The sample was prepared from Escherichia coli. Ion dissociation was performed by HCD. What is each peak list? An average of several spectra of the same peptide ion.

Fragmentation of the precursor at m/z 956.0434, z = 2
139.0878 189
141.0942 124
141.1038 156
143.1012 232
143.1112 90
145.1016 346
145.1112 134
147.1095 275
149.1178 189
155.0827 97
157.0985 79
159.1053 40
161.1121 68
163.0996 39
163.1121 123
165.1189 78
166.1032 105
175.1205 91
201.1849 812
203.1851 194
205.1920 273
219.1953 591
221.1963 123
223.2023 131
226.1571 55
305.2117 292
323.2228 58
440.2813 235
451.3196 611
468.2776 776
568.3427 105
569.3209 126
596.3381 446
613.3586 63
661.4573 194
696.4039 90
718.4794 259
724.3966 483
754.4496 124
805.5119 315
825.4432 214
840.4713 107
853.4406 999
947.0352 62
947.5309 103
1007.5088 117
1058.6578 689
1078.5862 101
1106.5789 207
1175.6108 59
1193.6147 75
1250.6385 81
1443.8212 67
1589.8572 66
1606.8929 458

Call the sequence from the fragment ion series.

The precursor appears at m/z 956.0434 with charge 2+; its neutral mass is 1910.072 Da.

y series, read from the C-terminus, beginning at water plus a proton (19.018):
y1 451.3196: +432.3018 = K(+304.21)
y3 661.4573: +210.1377 = a gap that fits L/I + P (order open)
y4 718.4794: +57.0221 = G
y5 805.5119: +87.0325 = S
y ion 1058.6578: +253.1459 = a gap that fits P + R (order open)
y ion 1443.8212: +385.1634 = a gap of unknown composition
MH+ - last y ion: 467.26 = Y with the terminal +304.21

b ions, from the N-terminus, starting at a proton (1.007):
b1 468.2776: +467.2703 = Y with the terminal +304.21
b2 596.3381: +128.0605 = Q
b3 724.3966: +128.0585 = Q
b4 853.4406: +129.0440 = E
b6 1007.5088: +154.0682 = a gap that fits G + P (order open)
b7 1106.5789: +99.0701 = V
b8 1193.6147: +87.0358 = S
b9 1250.6385: +57.0238 = G
From the last b ion to the whole peptide (MH+ - H2O): 642.43 = a gap of unknown composition

Result: [iTRAQ8plex]-YQQE(154.0682 Da)VSG(210.1377 Da)K[iTRAQ8plex], incomplete where a mass is shown.

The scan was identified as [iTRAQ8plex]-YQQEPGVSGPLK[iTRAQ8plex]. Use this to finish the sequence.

PG accounts for the 154.0682 gap (calc. 154.074).
PL accounts for the 210.1377 gap (calc. 210.137).
Whole peptide: calculated 1910.072 Da, measured 1910.072.

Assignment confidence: confident, 99%
Assignments: int. PG at 155.0827 | int. GV at 157.0985 | tag ion at 305.2117 | a1 at 440.2813 | y1 at 451.3196 | b1 at 468.2776 | a2 at 568.3427 | b2 at 596.3381 | y3 at 661.4573 | a3 at 696.4039 | y4 at 718.4794 | b3 at 724.3966 | y5 at 805.5119 | a4 at 825.4432 | b4 at 853.4406 | prec-H2O^2+ at 947.0352 | prec-NH3^2+ at 947.5309 | b6 at 1007.5088 | y8 at 1058.6578 | a7 at 1078.5862 | b7 at 1106.5789 | b8-H2O at 1175.6108 | b8 at 1193.6147 | b9 at 1250.6385 | y11 at 1443.8212